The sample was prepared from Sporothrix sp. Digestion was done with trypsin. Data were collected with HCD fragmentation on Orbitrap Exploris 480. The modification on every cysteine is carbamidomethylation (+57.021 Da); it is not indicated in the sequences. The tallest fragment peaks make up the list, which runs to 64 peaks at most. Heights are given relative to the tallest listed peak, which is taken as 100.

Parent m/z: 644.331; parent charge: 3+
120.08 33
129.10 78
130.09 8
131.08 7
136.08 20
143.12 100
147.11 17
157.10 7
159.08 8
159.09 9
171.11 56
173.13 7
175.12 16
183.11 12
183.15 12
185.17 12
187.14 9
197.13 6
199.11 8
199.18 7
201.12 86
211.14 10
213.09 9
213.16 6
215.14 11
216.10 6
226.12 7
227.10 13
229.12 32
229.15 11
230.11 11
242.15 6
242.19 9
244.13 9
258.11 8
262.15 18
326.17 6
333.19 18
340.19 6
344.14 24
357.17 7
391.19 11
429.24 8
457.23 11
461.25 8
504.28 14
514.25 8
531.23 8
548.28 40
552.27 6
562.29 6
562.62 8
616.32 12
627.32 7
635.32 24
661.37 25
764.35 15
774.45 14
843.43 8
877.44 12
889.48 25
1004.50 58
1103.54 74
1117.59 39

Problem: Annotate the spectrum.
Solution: y1 (175.12), a2 (201.12), b2 (229.12), y4-NH3++ (244.13), y2 (262.15), int(PEL) (340.19), b3 (357.17), y3 (391.19), y4 (504.28), y9++ (552.27), y10++ (616.32), y5 (635.32), y6 (764.35), y14-NH3++ (843.43), y7 (877.44), y9 (1103.54)

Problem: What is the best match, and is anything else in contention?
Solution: DLQETLKPELEMIESR, 99%

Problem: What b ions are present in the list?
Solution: b2 and b3.

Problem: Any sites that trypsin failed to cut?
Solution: None present.